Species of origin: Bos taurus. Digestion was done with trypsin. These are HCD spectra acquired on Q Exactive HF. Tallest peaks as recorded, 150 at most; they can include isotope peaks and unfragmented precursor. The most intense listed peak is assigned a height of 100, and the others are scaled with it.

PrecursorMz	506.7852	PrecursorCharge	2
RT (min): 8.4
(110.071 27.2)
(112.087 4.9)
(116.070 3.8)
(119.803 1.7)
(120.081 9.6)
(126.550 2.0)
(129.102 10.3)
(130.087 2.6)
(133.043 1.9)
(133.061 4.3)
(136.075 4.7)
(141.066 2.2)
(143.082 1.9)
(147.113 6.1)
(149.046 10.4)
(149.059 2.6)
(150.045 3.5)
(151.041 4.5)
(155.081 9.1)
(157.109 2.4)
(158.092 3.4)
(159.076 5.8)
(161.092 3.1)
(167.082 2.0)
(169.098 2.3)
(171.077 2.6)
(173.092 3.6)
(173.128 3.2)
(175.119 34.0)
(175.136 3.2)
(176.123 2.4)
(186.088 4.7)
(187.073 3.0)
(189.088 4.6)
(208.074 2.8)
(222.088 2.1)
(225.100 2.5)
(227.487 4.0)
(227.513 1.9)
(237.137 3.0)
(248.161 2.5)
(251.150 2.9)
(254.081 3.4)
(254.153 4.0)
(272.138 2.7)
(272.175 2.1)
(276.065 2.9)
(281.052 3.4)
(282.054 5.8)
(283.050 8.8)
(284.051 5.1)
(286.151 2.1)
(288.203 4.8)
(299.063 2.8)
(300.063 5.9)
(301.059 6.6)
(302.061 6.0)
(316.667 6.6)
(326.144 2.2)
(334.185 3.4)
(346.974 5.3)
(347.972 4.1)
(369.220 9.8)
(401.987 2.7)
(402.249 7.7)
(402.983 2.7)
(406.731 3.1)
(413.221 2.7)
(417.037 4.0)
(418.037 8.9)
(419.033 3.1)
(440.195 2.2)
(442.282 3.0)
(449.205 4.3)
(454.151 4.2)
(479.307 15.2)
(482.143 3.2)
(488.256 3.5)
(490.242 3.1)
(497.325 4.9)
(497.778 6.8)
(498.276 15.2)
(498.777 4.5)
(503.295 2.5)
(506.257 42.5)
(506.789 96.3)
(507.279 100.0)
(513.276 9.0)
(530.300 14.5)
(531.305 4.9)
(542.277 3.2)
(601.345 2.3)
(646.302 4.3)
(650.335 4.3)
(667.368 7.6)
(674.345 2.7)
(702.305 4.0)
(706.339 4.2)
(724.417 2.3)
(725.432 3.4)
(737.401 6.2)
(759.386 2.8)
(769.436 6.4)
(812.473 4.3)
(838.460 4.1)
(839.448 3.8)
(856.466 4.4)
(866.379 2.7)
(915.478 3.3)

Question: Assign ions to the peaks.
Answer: 175.119 y1 +R; 488.256 y5; 601.345 y6 +L; 769.436 y8 +PA; 856.466 y9 +S; 724.417 b8; 838.460 b9 +N; 157.109 y1-H2O; 158.092 y1-NH3; 272.138 y2-NH3; 839.448 y9-NH3; 254.153 b5-H2O++; 497.778 p-H2O++; 498.276 p-NH3++; 506.789 p++; 112.087 Imm-R-NH3; 176.123 y1 iso1; 498.777 p-NH3++ iso1

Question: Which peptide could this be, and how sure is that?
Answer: RSPALGAANR
Conf.: 99%

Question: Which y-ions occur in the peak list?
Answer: y1, y5, y6, y8 and y9.

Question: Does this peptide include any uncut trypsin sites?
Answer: 1; cleavage was missed after R1.

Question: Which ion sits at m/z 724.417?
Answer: The peak at m/z 724.417 is assigned to b8, which represents the first 8 residues (RSPALGAA), charge 1+.

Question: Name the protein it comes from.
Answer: Lactoperoxidase (LPO, P80025), residues 149 to 158.